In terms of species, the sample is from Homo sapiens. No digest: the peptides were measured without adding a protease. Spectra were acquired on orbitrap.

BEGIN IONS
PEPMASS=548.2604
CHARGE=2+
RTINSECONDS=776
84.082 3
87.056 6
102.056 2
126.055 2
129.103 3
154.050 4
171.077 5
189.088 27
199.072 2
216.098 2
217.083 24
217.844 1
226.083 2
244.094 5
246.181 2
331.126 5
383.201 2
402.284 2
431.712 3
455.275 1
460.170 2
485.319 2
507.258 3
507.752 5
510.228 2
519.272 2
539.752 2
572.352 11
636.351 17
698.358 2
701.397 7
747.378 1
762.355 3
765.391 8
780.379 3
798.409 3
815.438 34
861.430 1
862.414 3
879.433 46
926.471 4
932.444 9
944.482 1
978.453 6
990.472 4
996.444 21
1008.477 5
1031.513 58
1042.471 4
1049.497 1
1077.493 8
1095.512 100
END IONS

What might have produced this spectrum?
#1 SENESM[+15.9949]RKV | 0.99

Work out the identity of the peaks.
{"246.181": "y2+", "402.284": "y3+", "636.351": "y5+", "765.391": "y6+", "383.201": "y6++", "879.433": "y7+", "1008.477": "y8+", "217.083": "b2+", "331.126": "b3+", "460.170": "b4+", "485.319": "y4-CH4SO+", "572.352": "y5-CH4SO+", "701.397": "y6-CH4SO+", "747.378": "y6-H2O+", "815.438": "y7-CH4SO+", "861.430": "y7-H2O+", "862.414": "y7-NH3+", "431.712": "y7-NH3++", "944.482": "y8-CH4SO+", "990.472": "y8-H2O+", "199.072": "b2-H2O+", "189.088": "a2+", "539.752": "p-NH3++", "1095.512": "p+", "519.272": "int SM[+15.9949]RK", "84.082": "immonium K-NH3", "87.056": "immonium N", "102.056": "immonium E"}

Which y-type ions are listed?
y2, y3, y5, y6, y7 and y8.

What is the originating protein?
FH2 domain-containing protein 1 (FHDC1, Q9C0D6), residues 897 to 905.

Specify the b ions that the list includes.
b2, b3 and b4.